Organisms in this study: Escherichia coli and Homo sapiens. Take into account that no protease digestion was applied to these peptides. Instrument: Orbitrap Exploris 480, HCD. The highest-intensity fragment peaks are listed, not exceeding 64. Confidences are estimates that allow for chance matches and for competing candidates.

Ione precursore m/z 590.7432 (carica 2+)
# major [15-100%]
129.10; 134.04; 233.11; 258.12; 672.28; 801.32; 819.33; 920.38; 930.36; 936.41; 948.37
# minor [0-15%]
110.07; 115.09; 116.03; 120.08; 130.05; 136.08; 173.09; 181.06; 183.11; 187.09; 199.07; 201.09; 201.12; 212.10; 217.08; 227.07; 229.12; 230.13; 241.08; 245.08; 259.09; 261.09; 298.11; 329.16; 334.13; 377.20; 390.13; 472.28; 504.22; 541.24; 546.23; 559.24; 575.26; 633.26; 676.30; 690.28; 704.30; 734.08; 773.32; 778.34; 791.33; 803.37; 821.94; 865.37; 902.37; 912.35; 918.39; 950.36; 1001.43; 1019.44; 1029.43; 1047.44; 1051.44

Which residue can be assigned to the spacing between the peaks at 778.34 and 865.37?
For a gap of 87.03, the match is serine (S), with residue mass 87.03.

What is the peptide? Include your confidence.
EDASRMEEVD
Confidence in the match: 99%

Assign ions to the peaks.
y1-H2O = 116.03, y1 = 134.04, int EV-CO = 201.12, a2 = 217.08, b2-H2O = 227.07, int EV = 229.12, y2 = 233.11, int EE-H2O = 241.08, b2 = 245.08, int EE = 259.09, int ME = 261.09, b3-H2O = 298.11, int MEE = 390.13, b5-H2O = 541.24, b5 = 559.24, b6-H2O = 672.28, b6 = 690.28, y6 = 778.34, b7-H2O = 801.32, b7 = 819.33, y7 = 865.37, y8-H2O = 918.39, a8 = 920.38, b8-H2O = 930.36, y8 = 936.41, b8 = 948.37, a9 = 1019.44, b9-H2O = 1029.43, b9 = 1047.44, y9 = 1051.44

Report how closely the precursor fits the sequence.
By calculation the m/z is 590.7430, which means an error of +0.4 ppm.

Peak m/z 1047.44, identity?
m/z 1047.44 is labelled b9, which refers to the first 9 residues (EDASRMEEV), charge 1+.

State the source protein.
Heat shock protein HSP 90-beta (HSP90AB1, P08238, Homo sapiens), residues 715 to 724 (not unique: other genes encoding it, 1).